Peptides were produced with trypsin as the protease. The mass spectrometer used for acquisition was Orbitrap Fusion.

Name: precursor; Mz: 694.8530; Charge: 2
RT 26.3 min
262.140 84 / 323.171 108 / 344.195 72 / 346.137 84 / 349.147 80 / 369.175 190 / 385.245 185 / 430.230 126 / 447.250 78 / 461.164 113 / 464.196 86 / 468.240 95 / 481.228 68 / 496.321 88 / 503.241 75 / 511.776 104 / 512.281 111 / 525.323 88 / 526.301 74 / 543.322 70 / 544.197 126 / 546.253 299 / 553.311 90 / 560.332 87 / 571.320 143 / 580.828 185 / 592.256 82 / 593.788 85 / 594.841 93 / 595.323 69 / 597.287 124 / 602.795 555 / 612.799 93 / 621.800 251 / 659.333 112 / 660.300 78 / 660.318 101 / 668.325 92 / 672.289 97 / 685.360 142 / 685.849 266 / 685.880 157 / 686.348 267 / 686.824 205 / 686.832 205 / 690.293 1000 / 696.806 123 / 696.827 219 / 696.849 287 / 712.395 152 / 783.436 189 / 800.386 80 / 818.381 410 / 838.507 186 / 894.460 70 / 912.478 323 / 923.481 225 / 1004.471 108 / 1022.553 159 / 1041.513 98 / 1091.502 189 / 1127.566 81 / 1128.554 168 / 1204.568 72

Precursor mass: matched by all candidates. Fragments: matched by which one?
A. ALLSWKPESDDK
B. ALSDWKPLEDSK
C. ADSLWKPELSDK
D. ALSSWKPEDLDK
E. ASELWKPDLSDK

A
The number of matched b and y ions is 14 for A, 4 for B, 4 for C, 6 for D and 4 for E.

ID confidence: almost certain
Peak labels: 262.140 is y2+, 385.245 is b4+, 464.196 is y4+, 546.253 is y9++, 553.311 is b5-H2O+, 571.320 is b5+, 593.788 is y10-H2O++, 602.795 is y10++, 612.799 is b11-H2O++, 621.800 is b11++, 659.333 is y11++, 672.289 is y6-H2O+, 685.849 is precursor-H2O++, 686.348 is precursor-NH3++, 690.293 is y6+, 800.386 is y7-H2O+, 818.381 is y7+, 1004.471 is y8+, 1091.502 is y9+, 1127.566 is b10+, 1204.568 is y10+